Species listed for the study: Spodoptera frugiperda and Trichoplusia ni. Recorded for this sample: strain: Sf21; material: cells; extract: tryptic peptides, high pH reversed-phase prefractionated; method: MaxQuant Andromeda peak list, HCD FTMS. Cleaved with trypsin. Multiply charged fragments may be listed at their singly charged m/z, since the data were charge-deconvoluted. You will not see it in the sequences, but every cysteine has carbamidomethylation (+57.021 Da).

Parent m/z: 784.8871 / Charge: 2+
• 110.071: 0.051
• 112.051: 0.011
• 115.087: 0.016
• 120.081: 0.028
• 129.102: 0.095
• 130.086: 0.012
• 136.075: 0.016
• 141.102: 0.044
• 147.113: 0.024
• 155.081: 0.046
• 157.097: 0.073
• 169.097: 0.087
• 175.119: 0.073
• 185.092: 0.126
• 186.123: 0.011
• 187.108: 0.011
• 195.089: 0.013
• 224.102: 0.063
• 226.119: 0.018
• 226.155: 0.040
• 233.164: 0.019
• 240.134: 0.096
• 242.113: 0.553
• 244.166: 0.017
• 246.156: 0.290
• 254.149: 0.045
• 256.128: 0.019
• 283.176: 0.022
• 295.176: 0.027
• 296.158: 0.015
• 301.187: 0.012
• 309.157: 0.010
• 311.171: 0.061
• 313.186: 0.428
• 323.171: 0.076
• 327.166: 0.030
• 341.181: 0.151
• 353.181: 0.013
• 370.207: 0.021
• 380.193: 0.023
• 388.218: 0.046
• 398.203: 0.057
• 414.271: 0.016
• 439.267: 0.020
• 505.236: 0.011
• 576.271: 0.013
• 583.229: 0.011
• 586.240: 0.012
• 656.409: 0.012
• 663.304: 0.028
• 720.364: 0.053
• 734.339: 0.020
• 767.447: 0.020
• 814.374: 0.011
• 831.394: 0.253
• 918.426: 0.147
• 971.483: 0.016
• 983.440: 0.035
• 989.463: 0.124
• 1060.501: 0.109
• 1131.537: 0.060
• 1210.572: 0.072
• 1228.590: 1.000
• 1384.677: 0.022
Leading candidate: SPGVPAAASPASASGDAR (secure)
Modified residues: none
Formula: C64H105N21O25
Precursor error: +0.4 ppm
Share of listed intensity explained: 86%
Source protein: Oxysterol-binding protein (LOC118280987, A0A9R0F2M0)
Species: Spodoptera frugiperda
Measured neutral mass: 1567.760 Da
Labelled peaks: 1228.59: y14+, 242.11: b3+, 313.19: a4+, 246.16: y2+, 831.39: y9+, 341.18: b4+, 918.43: y10+, 185.09: b2+, 989.46: y11+, 1060.50: y12+, 240.13: int(PAA), 169.10: int(PA), 323.17: b4-H2O+, 157.10: a2+, 175.12: y1+, 1210.57: y14-H2O+, 224.10: b3-H2O+, 311.17: int(PAAA), 1131.54: y13+, 398.20: int(PAAAS), 720.36: b9-H2O+, 155.08: int(PG), 254.15: int(PGV), 141.10: int(PA-CO), 327.17: int(AASP), 663.30: y7+, 1384.68: y16+, 734.34: y8+, 256.13: int(ASP), 576.27: y6+, 814.37: y9-NH3+, 505.24: y5+